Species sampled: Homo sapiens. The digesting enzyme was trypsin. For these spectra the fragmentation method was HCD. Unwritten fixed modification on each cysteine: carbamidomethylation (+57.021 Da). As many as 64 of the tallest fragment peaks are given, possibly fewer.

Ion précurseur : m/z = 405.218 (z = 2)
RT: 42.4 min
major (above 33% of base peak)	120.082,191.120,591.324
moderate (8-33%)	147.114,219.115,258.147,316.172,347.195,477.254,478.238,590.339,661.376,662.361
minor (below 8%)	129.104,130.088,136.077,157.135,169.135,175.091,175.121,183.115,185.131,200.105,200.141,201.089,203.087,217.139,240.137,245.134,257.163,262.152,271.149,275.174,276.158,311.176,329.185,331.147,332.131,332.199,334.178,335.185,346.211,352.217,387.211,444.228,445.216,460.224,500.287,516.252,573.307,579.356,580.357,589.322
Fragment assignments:
- 147.11: y1
- 276.16: y2
- 347.20: y3
- 478.24: y4
- 591.32: y5
- 662.36: y6
- 219.12: b2
- 332.20: b3
- 129.10: y1-H2O
- 130.09: y1-NH3
- 258.15: y2-H2O
- 329.19: y3-H2O
- 460.22: y4-H2O
- 191.12: a2
- 157.14: int. AL-CO
- 175.09: int. MA-CO
- 185.13: int. AL
- 201.09: int. AQ(+0.98)
- 203.09: int. MA
- 217.14: int. LM-CO
- 245.13: int. LM
- 316.17: int. ALM
- 332.13: int. MAQ(+0.98)
- 387.21: int. ALMA
- 445.22: int. LMAQ(+0.98)
- 120.08: immonium F
Match: FALMAQ(+0.98)K - 99%
Share of listed intensity explained: 79%
Bonds covered: 6 of 6
Protein match: Complex I assembly factor ACAD9, mitochondrial (ACAD9, Q9H845)
Location: 346-352
Taxon: Homo sapiens
Neutral mass: 808.421 Da
Residues whose order the peaks leave open: none